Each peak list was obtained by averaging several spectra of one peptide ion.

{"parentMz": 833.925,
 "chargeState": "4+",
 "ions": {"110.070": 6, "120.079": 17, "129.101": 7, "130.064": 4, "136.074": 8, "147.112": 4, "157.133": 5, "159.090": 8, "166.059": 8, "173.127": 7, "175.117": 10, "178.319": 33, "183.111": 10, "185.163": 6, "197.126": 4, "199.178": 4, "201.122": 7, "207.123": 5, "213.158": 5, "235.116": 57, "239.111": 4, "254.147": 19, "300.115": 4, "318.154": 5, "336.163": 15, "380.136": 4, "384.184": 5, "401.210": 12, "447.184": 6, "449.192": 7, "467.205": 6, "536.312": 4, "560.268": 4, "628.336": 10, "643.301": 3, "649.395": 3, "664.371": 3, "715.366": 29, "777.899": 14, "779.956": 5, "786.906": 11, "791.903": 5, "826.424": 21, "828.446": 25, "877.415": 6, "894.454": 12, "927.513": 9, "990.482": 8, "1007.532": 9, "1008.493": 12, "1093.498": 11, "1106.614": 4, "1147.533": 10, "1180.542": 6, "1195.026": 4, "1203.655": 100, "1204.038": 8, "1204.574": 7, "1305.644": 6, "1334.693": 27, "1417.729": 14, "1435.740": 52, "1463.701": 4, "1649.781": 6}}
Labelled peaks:
715.366  y6
828.446  y7
401.210  y3
1008.493  b9
175.117  y1
628.336  y5
927.513  y8
159.090  W immonium
990.482  b9-18
110.070  H immonium
1649.781  b14
185.163  a2
213.158  b2
384.184  y3-17
536.312  b5
1463.701  b13
649.395  b6
Peptide call: LVSVHIN(+0.98)DEPWTAWKEEEGALVISNLPER (confidence 0.90)
PTMs: deamidation on N7
Calculated monoisotopic mass: 3331.6725 Da
Share of listed intensity explained: 21%
Bonds covered: 12 of 28
Source protein: Aminopeptidase N (pepN, P04825)
Taxon: Escherichia coli
Residues whose order the peaks leave open: L1-V2, S3-H5, N7-E9, P10-A13, K15-L21, N25-L26, P27-E28

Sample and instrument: Organism: Escherichia coli. For these spectra the fragmentation method was HCD.